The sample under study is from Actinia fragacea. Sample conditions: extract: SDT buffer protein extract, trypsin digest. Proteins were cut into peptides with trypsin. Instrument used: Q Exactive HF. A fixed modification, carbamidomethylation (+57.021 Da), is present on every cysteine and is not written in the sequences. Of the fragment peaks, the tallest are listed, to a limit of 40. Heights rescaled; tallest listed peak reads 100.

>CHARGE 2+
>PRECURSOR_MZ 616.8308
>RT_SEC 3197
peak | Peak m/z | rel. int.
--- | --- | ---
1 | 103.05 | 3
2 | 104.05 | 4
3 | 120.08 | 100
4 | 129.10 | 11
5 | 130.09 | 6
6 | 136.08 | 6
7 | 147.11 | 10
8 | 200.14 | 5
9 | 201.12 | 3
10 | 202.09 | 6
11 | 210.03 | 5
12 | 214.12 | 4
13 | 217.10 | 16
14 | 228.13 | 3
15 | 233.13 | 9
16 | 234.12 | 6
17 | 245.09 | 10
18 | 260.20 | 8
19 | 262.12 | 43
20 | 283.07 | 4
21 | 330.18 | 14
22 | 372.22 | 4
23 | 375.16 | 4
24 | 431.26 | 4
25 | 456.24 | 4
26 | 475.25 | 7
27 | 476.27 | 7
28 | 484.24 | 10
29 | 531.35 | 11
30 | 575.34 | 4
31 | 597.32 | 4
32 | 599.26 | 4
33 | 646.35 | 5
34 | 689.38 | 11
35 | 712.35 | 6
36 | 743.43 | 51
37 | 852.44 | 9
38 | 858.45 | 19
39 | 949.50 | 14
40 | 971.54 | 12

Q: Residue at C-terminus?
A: Lysine, symbol K.

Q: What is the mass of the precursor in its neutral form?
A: It is 1231.647 Da, since (m/z − 1.00728) × 2 gives that value.

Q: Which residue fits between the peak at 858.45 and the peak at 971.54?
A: They sit 113.09 apart, and that matches leucine or isoleucine (L/I) (residue mass 113.08).

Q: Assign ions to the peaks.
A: 120.08 = Imm-F; 129.10 = y1-H2O; 130.09 = y1-NH3; 147.11 = y1; 200.14 = int. NI-CO; 228.13 = int. NI; 234.12 = a2; 245.09 = b2-NH3; 260.20 = y2; 262.12 = b2; 372.22 = y7 2+; 484.24 = int. PDTGL; 531.35 = y5; 597.32 = int. PDTGLI; 743.43 = y7; 858.45 = y8; 971.54 = y9

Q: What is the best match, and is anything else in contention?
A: FNIDPDTGLIK (prob. 99%)

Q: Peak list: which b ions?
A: b2.

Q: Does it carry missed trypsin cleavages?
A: Zero missed sites.

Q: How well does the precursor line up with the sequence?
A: The computed m/z is 616.8297; the error is therefore +1.8 ppm.

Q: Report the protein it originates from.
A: Protocadherin-like protein (LOC116305706, A0A6P8J133, Actinia tenebrosa), residues 2911 to 2921.